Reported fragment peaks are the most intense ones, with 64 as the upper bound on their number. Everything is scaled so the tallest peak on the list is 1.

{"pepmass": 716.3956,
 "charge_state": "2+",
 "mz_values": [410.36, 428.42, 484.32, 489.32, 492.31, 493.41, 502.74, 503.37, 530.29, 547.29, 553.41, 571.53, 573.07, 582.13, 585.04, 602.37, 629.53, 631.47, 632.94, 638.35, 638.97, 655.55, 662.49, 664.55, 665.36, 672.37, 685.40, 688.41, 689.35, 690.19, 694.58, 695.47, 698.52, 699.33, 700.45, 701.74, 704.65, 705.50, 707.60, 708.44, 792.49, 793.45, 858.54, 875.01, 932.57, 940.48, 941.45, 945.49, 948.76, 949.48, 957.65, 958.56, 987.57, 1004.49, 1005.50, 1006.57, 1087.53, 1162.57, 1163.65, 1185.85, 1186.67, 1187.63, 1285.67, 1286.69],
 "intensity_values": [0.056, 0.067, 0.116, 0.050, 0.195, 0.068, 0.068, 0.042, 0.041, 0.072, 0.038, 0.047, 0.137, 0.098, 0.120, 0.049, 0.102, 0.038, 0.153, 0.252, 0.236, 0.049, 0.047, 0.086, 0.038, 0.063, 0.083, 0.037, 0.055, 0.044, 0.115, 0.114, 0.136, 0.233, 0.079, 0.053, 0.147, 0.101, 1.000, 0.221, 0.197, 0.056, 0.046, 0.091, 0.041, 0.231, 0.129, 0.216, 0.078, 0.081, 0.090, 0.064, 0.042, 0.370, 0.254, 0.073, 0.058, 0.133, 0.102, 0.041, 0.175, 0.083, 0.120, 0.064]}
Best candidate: GVIGTPDKGDFVVK
Confidence in the match: confident
Mods: none
Mass error: -0.2 ppm
Share of listed intensity explained: 49%
Cleavages seen: 8 of 13
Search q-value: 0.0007
Ions assigned:
492.31: y4
792.49: y7
1004.49: y9
502.74: y9++
553.41: y10++
1162.57: y11
638.35: y12++
940.48: b10
1186.67: b12
1285.67: b13
987.57: y9-NH3
629.53: y12-H2O++
410.36: b5-H2O
707.60: prec-H2O++
493.41: y4 13C
793.45: y7 13C
941.45: b10 13C
1005.50: y9 13C
1163.65: y11 13C
1187.63: b12 13C
1286.69: b13 13C

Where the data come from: Species in the dataset: Bathymodiolus thermophilus and Bathymodiolus azoricus. The sample: material: gill tissue. enzyme=trypsin. Fragment tolerance: 0.5 m/z.